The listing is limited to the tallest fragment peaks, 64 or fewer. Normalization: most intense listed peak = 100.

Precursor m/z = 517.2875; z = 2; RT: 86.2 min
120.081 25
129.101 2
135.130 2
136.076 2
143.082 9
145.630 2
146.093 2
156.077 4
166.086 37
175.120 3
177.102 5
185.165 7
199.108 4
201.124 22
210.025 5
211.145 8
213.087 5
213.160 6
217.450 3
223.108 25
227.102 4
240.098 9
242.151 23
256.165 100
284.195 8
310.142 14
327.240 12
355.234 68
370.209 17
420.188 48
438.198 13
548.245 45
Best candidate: AALVIQQSGF
Certainty: 99%
Also possible: -
Modified residues: none | Elemental formula: C47H76N12O14 | Mass error: +0.1 ppm | Explained intensity: 85% | Bonds covered: 7 of 9 | From protein: Collagen alpha-1(XII) chain (COL12A1, Q99715) | Residues: 2444-2453 | Protein's organism: Homo sapiens | Precursor neutral mass: 1032.560 Da | Order not fixed by the main ion series: I5-Q6
Annotation:
| m/z | ion |
|---|---|
| 166.09 | y1 +F |
| 223.11 | y2 +G |
| 310.14 | y3 +S |
| 438.20 | y4 +Q |
| 143.08 | b2 +AA |
| 256.17 | b3 +L |
| 355.23 | b4 +V |
| 420.19 | y4-H2O |
| 548.25 | y5-H2O |
| 327.24 | a4 |
| 185.17 | LV-CO internal |
| 213.16 | LV internal |
| 242.15 | IQ internal |
| 284.20 | ALV internal |
| 370.21 | IQQ internal |
| 120.08 | immonium F |

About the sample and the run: The sample material stems from Homo sapiens. Sample conditions: clinical group: ovarian cancer metastasis; extract: ECM enrichment, urea solubilization, trypsin digest. Digestion enzyme: trypsin. Acquisition instrument: Q Exactive.